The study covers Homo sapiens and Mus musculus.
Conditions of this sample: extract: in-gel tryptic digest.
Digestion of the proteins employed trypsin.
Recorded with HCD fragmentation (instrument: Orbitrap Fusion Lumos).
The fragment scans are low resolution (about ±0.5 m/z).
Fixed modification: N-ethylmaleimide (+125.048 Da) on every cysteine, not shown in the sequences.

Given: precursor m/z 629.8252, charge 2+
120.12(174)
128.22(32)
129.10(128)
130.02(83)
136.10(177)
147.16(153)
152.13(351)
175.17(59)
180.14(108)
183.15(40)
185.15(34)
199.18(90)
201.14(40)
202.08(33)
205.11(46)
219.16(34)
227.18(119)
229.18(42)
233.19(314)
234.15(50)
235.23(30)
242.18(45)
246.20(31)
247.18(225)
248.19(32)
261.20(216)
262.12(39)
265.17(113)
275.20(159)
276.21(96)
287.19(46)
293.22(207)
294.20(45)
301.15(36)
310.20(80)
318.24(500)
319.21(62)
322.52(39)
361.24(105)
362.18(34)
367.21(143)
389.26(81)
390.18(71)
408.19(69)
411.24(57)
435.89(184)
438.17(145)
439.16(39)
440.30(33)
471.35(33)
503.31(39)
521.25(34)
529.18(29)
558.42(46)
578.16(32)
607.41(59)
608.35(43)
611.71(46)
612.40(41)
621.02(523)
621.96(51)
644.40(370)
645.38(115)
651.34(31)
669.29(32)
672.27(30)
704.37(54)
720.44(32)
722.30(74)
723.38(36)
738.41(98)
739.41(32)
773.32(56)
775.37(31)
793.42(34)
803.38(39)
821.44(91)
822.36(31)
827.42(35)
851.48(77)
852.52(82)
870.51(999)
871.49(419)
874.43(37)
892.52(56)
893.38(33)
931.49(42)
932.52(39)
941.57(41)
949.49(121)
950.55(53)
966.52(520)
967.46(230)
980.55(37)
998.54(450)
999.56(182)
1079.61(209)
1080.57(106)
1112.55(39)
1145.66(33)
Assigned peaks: 129.10 (y1-H2O); 136.10 (Imm-Y); 147.16 (y1); 152.13 (a1); 180.14 (b1); 265.17 (a2); 275.20 (b2-H2O); 293.22 (b2); 310.20 (y2); 367.21 (y3); 408.19 (b3); 438.17 (y4); 439.16 (y4 isotope); 503.31 (b4-H2O); 521.25 (b4); 608.35 (b5); 621.02 (p-H2O^2+); 651.34 (y6); 704.37 (b6-H2O); 720.44 (y7-H2O); 722.30 (b6); 723.38 (b6 isotope); 738.41 (y7); 739.41 (y7 isotope); 793.42 (a7); 803.38 (b7-H2O); 821.44 (b7); 822.36 (b7 isotope); 851.48 (y8); 874.43 (b8-H2O); 892.52 (b8); 893.38 (b8 isotope); 931.49 (b9-H2O); 949.49 (b9); 950.55 (b9 isotope); 966.52 (y9); 967.46 (y9 isotope); 1079.61 (y10); 1080.57 (y10 isotope); 1112.55 (b10)
Possible peptides:
1) [+42.0106]-HLDLSNVAGYK (0.75)
Measured neutral mass: 1257.636 Da